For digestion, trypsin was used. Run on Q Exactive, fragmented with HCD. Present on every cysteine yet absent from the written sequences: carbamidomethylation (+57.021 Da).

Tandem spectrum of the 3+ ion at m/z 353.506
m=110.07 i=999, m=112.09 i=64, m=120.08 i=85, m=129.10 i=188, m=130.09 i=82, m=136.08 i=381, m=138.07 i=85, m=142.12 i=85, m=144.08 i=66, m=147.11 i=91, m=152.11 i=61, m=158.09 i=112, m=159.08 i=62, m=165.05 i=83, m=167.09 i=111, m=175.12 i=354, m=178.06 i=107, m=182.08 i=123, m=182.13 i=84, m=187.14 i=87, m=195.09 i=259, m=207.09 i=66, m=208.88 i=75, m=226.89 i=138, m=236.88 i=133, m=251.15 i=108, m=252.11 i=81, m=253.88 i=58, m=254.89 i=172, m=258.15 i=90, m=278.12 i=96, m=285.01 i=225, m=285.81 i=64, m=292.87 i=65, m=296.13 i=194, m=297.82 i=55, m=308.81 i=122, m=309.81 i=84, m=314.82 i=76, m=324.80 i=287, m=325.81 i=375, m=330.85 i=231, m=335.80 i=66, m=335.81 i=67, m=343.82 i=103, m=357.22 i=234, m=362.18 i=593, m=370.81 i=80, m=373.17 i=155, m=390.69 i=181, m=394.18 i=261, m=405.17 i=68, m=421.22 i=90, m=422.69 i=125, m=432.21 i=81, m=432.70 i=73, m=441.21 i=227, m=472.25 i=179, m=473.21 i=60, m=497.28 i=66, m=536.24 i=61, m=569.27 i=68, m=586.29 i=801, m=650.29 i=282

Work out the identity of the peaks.
175.12: y1 +R, 421.22: y3 +VM(ox), 536.24: y4 +D, 650.29: y5 +N, 394.18: y6²⁺ +H, 422.69: y7²⁺ +G, 473.21: y8²⁺ +T, 158.09: y1-NH3, 258.15: y2-CH4SO, 357.22: y3-CH4SO, 472.25: y4-CH4SO, 586.29: y5-CH4SO, 362.18: y6-CH4SO²⁺, 390.69: y7-CH4SO²⁺, 441.21: y8-CH4SO²⁺, 187.14: a2, 278.12: internal-TGH-H2O, 296.13: internal-TGH, 110.07: immonium H, 112.09: immonium R-NH3

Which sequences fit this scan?
LTGHNDVM(ox)R [0.99]

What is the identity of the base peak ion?
The m/z 110.07 peak is immonium H, meaning the immonium ion of histidine.